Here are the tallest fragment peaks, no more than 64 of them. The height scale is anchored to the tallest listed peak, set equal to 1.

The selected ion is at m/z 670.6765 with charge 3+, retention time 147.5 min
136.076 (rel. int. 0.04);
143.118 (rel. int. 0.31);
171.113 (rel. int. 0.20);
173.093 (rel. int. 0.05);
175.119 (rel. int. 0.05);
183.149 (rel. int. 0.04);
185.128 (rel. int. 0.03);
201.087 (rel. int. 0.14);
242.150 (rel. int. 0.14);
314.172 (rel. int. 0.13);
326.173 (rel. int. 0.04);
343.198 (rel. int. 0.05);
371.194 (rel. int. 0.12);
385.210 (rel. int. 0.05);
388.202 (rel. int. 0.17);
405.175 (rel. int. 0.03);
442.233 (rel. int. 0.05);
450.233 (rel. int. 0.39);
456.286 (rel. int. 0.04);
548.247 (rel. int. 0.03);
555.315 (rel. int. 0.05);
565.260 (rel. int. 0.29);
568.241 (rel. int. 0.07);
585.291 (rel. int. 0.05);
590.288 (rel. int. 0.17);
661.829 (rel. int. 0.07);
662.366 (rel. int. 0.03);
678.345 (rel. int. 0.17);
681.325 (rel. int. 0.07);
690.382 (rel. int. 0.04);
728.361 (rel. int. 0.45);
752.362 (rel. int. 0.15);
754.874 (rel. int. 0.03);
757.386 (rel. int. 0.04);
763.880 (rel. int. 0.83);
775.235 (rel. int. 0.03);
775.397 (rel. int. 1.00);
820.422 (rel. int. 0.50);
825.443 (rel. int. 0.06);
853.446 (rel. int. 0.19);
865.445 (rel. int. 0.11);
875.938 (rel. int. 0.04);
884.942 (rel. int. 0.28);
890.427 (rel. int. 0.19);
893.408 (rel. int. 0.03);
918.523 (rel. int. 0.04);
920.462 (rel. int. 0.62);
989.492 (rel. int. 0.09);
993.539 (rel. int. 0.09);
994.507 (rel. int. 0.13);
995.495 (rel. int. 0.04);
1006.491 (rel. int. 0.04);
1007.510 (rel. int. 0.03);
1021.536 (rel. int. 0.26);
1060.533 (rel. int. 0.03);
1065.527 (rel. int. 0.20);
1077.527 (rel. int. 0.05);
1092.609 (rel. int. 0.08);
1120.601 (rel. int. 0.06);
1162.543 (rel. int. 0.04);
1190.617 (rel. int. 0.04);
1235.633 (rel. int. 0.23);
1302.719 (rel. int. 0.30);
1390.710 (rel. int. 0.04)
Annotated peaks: no ion series assigned
Best match: unidentified
Observed mass: 2009.008 Da

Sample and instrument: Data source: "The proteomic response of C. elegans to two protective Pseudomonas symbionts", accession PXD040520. Species: Caenorhabditis elegans. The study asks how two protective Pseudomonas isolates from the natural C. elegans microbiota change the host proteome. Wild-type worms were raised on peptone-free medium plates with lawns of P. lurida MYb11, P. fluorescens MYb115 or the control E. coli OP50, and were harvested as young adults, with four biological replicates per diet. Sample conditions: material: whole body; genotype: wild type; treatment: Pseudomonas lurida MYb11; time: 12 h post L4 (young adult); medium: peptone-free medium plates. Proteins were proteolysed with trypsin. Setup: Orbitrap Fusion Lumos, HCD.